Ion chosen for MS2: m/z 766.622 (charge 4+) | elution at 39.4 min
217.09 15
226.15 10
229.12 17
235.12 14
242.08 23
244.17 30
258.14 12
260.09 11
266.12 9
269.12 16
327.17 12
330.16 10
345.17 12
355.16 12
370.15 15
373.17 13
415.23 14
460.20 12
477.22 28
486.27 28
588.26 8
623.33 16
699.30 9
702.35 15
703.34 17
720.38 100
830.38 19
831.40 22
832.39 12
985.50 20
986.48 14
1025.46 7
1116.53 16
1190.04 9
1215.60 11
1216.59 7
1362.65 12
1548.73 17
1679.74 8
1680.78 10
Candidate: TVLDSGISELMTHMWFVMHQPHAGNPK, probability 90%
Chemical formula: C136H207N37O38S3
Intensity explained: 70%
Cleavages seen: 10 of 26
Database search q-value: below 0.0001
From protein: Alpha-crystallin A chain (Cryaa, P24622)
Order taken from the database: T1-M14, H19-Q20, G24-N25, P26-K27
What each peak is: 226.15 -> y2-H2O | 229.12 -> LD internal | 235.12 -> PH internal | 242.08 -> DSG-H2O internal | 244.17 -> y2 | 258.14 -> SGI internal | 260.09 -> DSG internal | 266.12 -> HQ internal | 330.16 -> ISE internal | 370.15 -> MTH internal | 373.17 -> LDSG internal | 415.23 -> y4 | 477.22 -> PHAGN internal | 486.27 -> y5 | 623.33 -> y6 | 703.34 -> y7-NH3 | 720.38 -> y7 | 831.40 -> y8-NH3 | 985.50 -> y9 | 1116.53 -> y10 | 1215.60 -> y11 | 1362.65 -> y12 | 1548.73 -> y13

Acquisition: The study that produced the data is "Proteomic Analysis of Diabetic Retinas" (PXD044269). The specimen is from Mus musculus. The study asks how diabetes changes the retinal proteome and O-glycoproteome in mice. Retinas from streptozotocin-induced diabetic and vehicle-treated control mice were taken 12 weeks after injection and analysed by global GeLC-MS/MS proteomics, with a separate O-glycan enriched workflow. Digestion enzyme: trypsin. Acquisition instrument: LTQ Orbitrap Velos.